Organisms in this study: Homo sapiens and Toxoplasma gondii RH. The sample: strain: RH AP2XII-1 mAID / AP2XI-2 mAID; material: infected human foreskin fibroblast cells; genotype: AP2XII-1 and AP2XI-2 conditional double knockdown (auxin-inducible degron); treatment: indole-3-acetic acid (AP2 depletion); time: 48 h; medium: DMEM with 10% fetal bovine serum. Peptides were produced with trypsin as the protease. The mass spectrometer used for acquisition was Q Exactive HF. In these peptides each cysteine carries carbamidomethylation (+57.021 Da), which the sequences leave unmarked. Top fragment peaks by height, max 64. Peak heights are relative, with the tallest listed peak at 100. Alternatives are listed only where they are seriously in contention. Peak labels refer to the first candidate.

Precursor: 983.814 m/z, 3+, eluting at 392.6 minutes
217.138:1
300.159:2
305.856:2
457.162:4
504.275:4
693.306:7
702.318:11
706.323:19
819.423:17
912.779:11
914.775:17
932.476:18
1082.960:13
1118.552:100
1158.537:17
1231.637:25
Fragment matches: 457.162 b5-H2O+, 504.275 y4+, 706.323 y6+, 819.423 y7+, 932.476 y8+, 1118.552 y10+, 1231.637 y11+
Candidate: SNDGTVSADELSQVMLALGELLSDEEVK (tentative)
Observed mass: 2948.420 Da